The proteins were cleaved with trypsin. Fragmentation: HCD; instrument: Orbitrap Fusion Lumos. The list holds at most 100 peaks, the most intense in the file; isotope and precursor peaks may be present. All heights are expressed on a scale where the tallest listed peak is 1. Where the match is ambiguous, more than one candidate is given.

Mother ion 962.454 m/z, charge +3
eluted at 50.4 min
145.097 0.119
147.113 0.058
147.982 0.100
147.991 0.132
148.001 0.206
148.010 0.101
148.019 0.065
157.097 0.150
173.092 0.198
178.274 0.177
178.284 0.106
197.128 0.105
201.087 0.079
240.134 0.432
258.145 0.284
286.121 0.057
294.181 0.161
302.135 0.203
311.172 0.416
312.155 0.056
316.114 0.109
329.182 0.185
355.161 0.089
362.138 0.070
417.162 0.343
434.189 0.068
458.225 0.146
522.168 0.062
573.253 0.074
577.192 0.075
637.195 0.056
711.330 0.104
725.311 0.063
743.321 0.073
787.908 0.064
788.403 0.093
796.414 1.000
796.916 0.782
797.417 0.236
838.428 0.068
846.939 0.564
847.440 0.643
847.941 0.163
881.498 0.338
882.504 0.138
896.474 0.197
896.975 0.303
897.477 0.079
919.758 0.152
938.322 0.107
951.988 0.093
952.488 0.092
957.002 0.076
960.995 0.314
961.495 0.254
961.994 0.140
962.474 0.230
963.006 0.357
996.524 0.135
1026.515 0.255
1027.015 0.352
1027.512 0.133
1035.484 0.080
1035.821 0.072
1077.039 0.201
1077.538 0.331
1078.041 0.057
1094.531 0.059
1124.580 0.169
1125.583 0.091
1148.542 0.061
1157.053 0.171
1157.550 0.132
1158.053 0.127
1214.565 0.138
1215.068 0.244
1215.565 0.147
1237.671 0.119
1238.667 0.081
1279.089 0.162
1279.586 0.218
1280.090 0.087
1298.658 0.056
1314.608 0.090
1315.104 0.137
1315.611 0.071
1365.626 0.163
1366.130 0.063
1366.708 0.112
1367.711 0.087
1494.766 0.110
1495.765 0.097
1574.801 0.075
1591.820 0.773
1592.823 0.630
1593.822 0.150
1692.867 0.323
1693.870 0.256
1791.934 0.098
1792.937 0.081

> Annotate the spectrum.
ion	m/z
internal-TA-28	145.10
y(1)	147.11
b(1)	157.10
internal-TA	173.09
internal-AE	201.09
b(2)-18	240.13
b(2)	258.15
y(2)	294.18
internal-TAE	302.14
b(3)-18	311.17
internal-AED	316.11
b(3)	329.18
internal-PGAE	355.16
internal-TME	362.14
internal-TAED	417.16
b(4)	458.23
internal-C(+57.02)TME	522.17
b(5)	573.25
y(14)-17^2	787.91
y(14)-17^2 M+1	788.40
y(14)^2	796.41
y(14)^2 M+1	796.92
y(14)^2 M+2	797.42
y(15)-17^2	838.43
y(15)^2	846.94
y(15)^2 M+1	847.44
y(15)^2 M+2	847.94
y(7)	881.50
y(7) M+1	882.50
y(16)^2	896.47
y(16)^2 M+1	896.98
y(16)^2 M+2	897.48
y(17)-18^2	951.99
y(17)-18^2 M+1	952.49
y(8)	996.52
y(18)^2	1026.52
y(18)^2 M+1	1027.02
y(18)^2 M+2	1027.51
y(19)^2	1077.04
y(19)^2 M+1	1077.54
y(19)^2 M+2	1078.04
y(9)	1124.58
y(9) M+1	1125.58
y(20)-17^2	1148.54
y(20)^2	1157.05
y(20)^2 M+1	1157.55
y(20)^2 M+2	1158.05
y(21)^2	1214.57
y(21)^2 M+1	1215.07
y(21)^2 M+2	1215.57
y(10)	1237.67
y(10) M+1	1238.67
y(22)^2	1279.09
y(22)^2 M+1	1279.59
y(22)^2 M+2	1280.09
y(23)^2	1314.61
y(23)^2 M+1	1315.10
y(23)^2 M+2	1315.61
y(11)	1366.71
y(11) M+1	1367.71
y(13)	1494.77
y(13) M+1	1495.77
y(14)-17	1574.80
y(14)	1591.82
y(14) M+1	1592.82
y(14) M+2	1593.82
y(15)	1692.87
y(15) M+1	1693.87
y(16)	1791.93
y(16) M+1	1792.94

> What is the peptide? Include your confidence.
(+43.01)-ITAEDC(+57.02)TMEVTPGAEIQDGRFNLFK
Est. probability: 90%